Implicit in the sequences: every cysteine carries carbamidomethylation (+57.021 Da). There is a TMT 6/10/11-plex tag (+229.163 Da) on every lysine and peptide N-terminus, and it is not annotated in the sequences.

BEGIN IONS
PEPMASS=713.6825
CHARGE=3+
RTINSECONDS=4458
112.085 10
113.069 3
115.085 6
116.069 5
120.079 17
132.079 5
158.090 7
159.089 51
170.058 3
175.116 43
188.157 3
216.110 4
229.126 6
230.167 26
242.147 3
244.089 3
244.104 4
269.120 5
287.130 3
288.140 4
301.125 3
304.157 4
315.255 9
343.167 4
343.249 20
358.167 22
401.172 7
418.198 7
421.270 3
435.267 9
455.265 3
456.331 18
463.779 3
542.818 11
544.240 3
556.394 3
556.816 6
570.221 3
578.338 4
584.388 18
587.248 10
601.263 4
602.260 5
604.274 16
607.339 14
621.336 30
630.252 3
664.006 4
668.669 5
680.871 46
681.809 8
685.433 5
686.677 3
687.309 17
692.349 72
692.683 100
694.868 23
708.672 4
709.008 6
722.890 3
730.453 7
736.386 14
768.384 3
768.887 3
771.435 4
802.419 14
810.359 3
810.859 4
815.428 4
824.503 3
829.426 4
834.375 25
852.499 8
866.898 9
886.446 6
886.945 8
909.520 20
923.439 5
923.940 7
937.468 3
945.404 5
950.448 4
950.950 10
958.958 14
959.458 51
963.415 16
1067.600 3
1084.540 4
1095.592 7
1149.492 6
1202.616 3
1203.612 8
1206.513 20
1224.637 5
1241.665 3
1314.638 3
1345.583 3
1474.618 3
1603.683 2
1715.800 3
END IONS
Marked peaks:
175.116	y1
304.157	y2
418.198	y3
604.274	y4
343.249	b1
456.331	b2
584.388	b3
435.267	b5++
463.779	b6++
556.816	b7++
1241.665	b8
621.336	b8++
694.868	b9++
768.384	b10++
158.090	y1-NH3
287.130	y2-NH3
401.172	y3-NH3
587.248	y4-NH3
687.309	y5-CH4SO
834.375	y6-CH4SO
963.415	y7-CH4SO
1149.492	y8-CH4SO
1206.513	y9-CH4SO
852.499	b5-NH3
909.520	b6-NH3
455.265	b6-NH3++
1095.592	b7-NH3
1224.637	b8-NH3
315.255	a1
556.394	a3
692.349	prec-CH4SO+++
343.167	int ERG
112.085	immonium R-NH3
120.079	immonium F
159.089	immonium W
230.167	cleaved tag
692.683	prec-CH4SO+++ M+1
768.887	b10++ M+1
Proposed peptide: LIQERGWEFM[Oxidation]WNER 0.99
Modifications: oxidation on M10
Calculated mass: 2138.0570 Da
Precursor error: -14.6 ppm
Backbone bonds with an ion: 12 of 13
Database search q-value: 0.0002
Observed mass: 2138.026 Da

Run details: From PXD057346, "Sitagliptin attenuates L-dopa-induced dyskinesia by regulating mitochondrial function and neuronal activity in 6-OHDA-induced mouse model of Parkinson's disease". The origin of the sample is Mus musculus. The proteins underwent trypsin digestion. How were the spectra acquired? On Orbitrap Exploris 240, using HCD.